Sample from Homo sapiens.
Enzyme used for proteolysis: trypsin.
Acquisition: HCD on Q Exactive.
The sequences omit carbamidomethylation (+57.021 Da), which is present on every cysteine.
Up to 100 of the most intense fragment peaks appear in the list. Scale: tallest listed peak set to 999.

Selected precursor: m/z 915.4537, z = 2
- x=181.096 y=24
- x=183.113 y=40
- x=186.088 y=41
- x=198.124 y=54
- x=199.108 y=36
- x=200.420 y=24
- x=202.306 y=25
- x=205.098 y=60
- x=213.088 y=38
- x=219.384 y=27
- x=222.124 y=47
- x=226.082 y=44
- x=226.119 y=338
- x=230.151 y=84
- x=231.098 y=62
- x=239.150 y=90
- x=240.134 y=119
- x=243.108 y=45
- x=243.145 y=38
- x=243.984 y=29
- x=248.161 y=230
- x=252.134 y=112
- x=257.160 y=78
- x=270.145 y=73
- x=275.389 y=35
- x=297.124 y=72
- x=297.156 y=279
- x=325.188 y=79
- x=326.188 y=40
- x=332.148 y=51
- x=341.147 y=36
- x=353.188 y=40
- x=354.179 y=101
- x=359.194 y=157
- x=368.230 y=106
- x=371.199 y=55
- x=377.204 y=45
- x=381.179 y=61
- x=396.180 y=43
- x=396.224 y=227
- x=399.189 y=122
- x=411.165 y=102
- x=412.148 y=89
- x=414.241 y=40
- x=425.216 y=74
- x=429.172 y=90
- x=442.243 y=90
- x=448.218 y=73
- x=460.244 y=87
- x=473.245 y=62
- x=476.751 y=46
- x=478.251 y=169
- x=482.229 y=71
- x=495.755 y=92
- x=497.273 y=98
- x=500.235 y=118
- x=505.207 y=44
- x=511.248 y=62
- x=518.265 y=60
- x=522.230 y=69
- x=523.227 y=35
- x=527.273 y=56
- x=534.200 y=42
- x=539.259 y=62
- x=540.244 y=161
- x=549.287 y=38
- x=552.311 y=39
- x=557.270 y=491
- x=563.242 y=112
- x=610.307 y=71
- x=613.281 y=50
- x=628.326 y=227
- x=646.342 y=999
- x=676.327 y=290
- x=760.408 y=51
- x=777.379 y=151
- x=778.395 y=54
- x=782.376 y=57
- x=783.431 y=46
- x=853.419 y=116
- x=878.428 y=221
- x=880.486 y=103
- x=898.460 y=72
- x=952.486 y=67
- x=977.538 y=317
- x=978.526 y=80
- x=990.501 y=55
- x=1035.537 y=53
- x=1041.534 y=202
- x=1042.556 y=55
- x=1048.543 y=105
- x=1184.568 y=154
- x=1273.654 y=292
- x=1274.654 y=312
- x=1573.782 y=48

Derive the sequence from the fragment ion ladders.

Given a precursor m/z of 915.4537 and a charge of 2+, the neutral mass equals 1828.893 Da.

The y ions, taken from the C-terminus, build up from water plus a proton (19.018):
y2 248.161: +229.143 = maybe K + T; order not shown
y3 377.204: +129.043 = E
y4 478.251: +101.047 = T
y5 549.287: +71.036 = A
y6 646.342: +97.055 = P
y7 777.379: +131.037 = M
y8 878.428: +101.049 = T
y10 1048.543: +170.115 = maybe A + V, or G + L/I; order not shown
y12 1273.654: +225.111 = maybe P + Q; order not shown
Delta mass, final y ion to intact peptide (MH+): 556.25 = an unassigned stretch

For the b series, read from the N-terminus and start from a proton (1.007):
b2 257.160: +256.153 = maybe K + Q; order not shown
b3 371.199: +114.039 = N
b4 442.243: +71.044 = A
b5 557.270: +115.027 = D
b7 782.376: +225.106 = maybe P + Q; order not shown
b8 853.419: +71.043 = A
b9 952.486: +99.067 = V
b11 1184.568: +232.082 = maybe M + T; order not shown

The steps fix [256.153 Da]NAD[225.106 Da]AVTMPATE[229.143 Da], where a mass stands for residues that they leave open.

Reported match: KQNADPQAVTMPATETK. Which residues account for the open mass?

KQ accounts for the 256.153 gap (calc. 256.154).
PQ accounts for the 225.106 gap (calc. 225.111).
TK accounts for the 229.143 gap (calc. 229.143).
Total: 1828.899 Da calculated, 1828.893 Da from the precursor.

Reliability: probable
Interpreted peaks: [(248.16, "y2"), (377.20, "y3"), (478.25, "y4"), (549.29, "y5"), (646.34, "y6"), (777.38, "y7"), (878.43, "y8"), (1048.54, "y10"), (1273.65, "y12"), (1573.78, "y15"), (257.16, "b2"), (371.20, "b3"), (442.24, "b4"), (557.27, "b5"), (782.38, "b7"), (853.42, "b8"), (952.49, "b9"), (476.75, "b9(2+)"), (527.27, "b10(2+)"), (1184.57, "b11"), (230.15, "y2-H2O"), (359.19, "y3-H2O"), (460.24, "y4-H2O"), (628.33, "y6-H2O"), (239.15, "b2-H2O"), (240.13, "b2-NH3"), (353.19, "b3-H2O"), (354.18, "b3-NH3"), (425.22, "b4-NH3"), (539.26, "b5-H2O"), (540.24, "b5-NH3"), (1035.54, "b10-H2O"), (518.27, "b10-H2O(2+)"), (186.09, "NA internal"), (198.12, "PQ-CO internal"), (213.09, "DP internal"), (226.12, "PQ internal"), (231.10, "TE internal"), (243.11, "QN internal"), (252.13, "PAT-H2O internal"), (270.15, "PAT internal"), (297.16, "PQA internal"), (332.15, "TET internal"), (341.15, "DPQ internal"), (396.22, "PQAV internal"), (399.19, "PATE internal"), (429.17, "QNAD internal"), (497.27, "PQAVT internal"), (500.24, "PATET internal"), (1274.65, "y12 isotope")]